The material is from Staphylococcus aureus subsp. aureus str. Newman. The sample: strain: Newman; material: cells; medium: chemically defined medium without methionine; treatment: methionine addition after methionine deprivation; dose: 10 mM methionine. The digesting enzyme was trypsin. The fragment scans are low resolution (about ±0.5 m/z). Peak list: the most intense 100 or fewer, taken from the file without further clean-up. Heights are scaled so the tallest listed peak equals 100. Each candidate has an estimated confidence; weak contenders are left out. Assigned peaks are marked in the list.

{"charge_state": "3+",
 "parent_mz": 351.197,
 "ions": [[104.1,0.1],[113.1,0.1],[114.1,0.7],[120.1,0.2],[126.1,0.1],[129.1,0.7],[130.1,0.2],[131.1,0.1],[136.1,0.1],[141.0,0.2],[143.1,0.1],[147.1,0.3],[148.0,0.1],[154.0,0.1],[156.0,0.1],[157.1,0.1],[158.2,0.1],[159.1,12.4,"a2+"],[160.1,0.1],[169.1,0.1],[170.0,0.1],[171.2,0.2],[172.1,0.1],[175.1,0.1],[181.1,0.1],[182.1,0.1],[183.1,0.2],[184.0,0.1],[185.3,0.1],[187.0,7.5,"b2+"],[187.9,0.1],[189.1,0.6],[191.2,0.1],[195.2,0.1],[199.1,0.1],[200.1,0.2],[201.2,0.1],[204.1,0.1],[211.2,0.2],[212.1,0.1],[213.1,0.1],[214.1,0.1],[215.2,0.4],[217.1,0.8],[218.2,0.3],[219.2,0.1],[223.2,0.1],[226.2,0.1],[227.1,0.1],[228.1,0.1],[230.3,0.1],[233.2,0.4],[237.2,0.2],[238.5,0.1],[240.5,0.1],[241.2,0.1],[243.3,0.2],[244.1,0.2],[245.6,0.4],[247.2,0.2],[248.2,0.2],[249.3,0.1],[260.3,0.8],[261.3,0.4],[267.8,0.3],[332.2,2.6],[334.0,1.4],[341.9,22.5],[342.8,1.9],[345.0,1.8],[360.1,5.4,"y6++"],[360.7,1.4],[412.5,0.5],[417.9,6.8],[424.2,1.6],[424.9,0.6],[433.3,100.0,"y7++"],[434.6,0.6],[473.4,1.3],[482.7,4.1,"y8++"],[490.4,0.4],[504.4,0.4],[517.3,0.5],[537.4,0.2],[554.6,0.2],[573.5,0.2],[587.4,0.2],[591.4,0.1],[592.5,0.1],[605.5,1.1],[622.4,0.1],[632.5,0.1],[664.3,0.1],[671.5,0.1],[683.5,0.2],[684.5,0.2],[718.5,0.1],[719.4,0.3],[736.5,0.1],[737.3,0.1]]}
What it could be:
1. SVFIDKNTK (98%)
Modified residues: none | Monoisotopic mass: 1050.5710 Da | Bond coverage: 3 of 8 | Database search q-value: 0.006 | Protein match: Succinate--CoA ligase [ADP-forming] subunit alpha (sucD, P66866) | Residues: 2-10 | Organism: Staphylococcus aureus | Observed mass: 1050.569 Da